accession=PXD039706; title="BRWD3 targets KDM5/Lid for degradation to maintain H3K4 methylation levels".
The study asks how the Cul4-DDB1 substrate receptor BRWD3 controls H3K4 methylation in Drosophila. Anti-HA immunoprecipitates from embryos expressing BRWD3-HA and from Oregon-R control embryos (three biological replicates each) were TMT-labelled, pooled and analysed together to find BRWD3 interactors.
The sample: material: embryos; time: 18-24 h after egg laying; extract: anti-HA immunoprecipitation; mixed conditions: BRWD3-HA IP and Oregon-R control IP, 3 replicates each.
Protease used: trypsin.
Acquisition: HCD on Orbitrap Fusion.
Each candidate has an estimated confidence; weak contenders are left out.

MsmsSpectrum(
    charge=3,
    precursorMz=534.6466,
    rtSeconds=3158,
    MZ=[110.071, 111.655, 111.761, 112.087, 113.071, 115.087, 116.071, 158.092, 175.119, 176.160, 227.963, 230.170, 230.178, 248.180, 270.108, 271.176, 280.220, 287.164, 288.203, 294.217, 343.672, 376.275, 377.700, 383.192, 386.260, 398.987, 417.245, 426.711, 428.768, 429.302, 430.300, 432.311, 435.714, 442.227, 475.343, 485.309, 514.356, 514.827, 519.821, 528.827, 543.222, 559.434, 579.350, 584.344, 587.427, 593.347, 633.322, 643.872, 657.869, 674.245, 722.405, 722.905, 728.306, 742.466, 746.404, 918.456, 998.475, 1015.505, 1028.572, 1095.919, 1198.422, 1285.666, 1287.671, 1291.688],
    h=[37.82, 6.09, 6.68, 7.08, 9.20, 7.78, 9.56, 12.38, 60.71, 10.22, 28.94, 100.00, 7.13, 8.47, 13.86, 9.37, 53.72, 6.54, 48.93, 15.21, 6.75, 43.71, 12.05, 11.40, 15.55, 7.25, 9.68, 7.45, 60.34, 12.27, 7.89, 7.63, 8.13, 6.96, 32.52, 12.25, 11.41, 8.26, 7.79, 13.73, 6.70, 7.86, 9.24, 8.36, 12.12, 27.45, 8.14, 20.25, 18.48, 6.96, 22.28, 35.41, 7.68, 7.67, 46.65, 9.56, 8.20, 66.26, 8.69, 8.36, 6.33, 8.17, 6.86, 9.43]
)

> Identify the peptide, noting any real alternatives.
(tmt)-K(tmt)PGDLSEELR [99%]

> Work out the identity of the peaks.
imm(R-NH3) (112.087) | y(1)-NH3 (158.092) | y(1) (175.119) | cleaved tag (230.170) | int PGD (270.108) | y(2)-NH3 (271.176) | y(2) (288.203) | b(1)(2+) (294.217) | int PGDL (383.192) | y(3) (417.245) | b(4)(2+) (428.768) | b(5)(2+) (485.309) | b(6)-H2O(2+) (519.821) | b(6)(2+) (528.827) | a(1) (559.434) | b(7)-H2O(2+) (584.344) | b(1) (587.427) | b(7)(2+) (593.347) | y(5) (633.322) | b(8)(2+) (657.869) | y(6) (746.404) | y(8) (918.456) | y(9)-NH3 (998.475) | y(9) (1015.505)

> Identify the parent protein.
LD45152p (Sf3b2, Q9VQK7), residues 455 to 464.

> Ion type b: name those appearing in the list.
b1, b4, b5, b6, b7 and b8.